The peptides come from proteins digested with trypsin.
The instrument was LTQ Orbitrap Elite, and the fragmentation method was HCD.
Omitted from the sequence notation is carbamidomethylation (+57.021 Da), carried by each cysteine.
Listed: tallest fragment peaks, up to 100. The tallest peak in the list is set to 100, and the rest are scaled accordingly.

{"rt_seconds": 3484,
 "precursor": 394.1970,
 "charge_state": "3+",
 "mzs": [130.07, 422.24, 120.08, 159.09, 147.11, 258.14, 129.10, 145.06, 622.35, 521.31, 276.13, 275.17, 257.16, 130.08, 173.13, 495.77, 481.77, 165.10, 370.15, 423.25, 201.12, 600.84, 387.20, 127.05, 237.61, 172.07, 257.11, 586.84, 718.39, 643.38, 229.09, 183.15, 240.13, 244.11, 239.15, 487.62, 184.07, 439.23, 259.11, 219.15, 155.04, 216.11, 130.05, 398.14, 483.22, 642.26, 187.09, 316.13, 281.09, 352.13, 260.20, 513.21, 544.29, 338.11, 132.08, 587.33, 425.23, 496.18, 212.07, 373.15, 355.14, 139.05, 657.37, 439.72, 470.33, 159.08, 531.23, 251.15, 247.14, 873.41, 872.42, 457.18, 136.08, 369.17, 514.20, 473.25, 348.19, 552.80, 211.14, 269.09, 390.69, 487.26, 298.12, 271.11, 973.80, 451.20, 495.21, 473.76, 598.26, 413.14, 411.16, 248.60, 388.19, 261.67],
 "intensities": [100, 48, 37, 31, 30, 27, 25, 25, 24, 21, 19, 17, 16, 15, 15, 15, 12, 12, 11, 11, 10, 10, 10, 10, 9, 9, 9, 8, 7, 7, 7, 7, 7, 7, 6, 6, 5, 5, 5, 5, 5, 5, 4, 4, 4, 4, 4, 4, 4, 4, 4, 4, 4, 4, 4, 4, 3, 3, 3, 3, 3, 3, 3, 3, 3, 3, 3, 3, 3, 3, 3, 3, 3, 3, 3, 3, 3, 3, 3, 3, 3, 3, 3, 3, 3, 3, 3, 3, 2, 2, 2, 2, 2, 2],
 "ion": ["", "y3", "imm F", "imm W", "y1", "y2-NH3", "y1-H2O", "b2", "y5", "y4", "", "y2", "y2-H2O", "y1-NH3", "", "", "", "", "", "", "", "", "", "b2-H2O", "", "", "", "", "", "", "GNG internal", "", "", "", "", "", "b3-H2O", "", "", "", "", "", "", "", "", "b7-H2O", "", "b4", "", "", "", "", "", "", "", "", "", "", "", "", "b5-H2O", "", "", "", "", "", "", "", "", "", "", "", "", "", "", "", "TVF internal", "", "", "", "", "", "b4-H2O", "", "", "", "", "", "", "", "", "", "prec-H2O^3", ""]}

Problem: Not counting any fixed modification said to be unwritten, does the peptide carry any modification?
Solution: None to report.

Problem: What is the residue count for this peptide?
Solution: 11 residues long.

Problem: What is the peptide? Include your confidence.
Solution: GSGNGWTVFQK
Match probability: 0.99

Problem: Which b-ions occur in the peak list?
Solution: b2 and b4.

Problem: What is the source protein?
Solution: Fibrinogen gamma chain (FGG, P02679), residues 212 to 222.

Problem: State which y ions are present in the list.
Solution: y1, y2, y3, y4 and y5.

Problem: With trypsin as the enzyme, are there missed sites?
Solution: The peptide contains none.